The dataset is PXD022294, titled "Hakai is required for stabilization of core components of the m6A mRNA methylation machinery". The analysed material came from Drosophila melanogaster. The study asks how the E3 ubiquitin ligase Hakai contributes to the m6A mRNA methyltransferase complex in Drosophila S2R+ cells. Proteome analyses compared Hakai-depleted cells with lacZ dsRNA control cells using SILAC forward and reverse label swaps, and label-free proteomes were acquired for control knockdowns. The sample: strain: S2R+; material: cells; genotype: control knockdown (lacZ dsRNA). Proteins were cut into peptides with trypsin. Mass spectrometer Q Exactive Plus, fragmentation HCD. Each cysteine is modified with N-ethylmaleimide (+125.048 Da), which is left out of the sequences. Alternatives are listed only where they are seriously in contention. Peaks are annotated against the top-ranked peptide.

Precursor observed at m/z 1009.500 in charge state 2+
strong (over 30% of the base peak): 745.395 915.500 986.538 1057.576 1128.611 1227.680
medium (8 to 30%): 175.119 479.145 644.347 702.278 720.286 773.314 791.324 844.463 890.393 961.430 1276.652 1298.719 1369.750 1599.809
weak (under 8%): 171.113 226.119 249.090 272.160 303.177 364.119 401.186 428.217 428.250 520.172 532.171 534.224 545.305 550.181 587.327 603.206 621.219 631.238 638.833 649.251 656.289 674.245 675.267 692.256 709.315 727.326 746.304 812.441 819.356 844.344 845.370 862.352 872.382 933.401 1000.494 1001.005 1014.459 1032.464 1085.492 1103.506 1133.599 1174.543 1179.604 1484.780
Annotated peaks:
y_1 175.119
y_2 303.177
y_5 587.327
y_6 644.347
y_7 745.395
y_8 844.463
y_9 915.500
y_10 986.538
y_11 1057.576
y_12 1128.611
y_13 1227.680
y_14 1298.719
y_15 1369.750
y_16 1484.780
y_17 1599.809
b_2 171.113
b_3 272.160
b_5 534.224
b_6 649.251
b_7 720.286
b_8 791.324
b_9 890.393
b_10 961.430
b_11 1032.464
b_12 1103.506
b_13 1174.543
b_4-H2O 401.186
b_6-H2O 631.238
b_7-CH4SO 656.289
b_7-H2O 702.278
b_8-CH4SO 727.326
b_8-H2O 773.314
b_9-H2O 872.382
b_11-H2O 1014.459
b_12-H2O 1085.492
parent-H2O^2+ 1000.494
TM[+15.9949] internal 249.090
TM[+15.9949]D internal 364.119
TM[+15.9949]DD internal 479.145
First choice: AVTM[+15.9949]DDAAVAAAAVTGGNLQR, 0.99
Mods: oxidation on M4
Calculated mass: 2016.9899 Da
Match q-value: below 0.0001
Stretches of unproven order: A1-V2, G17-L19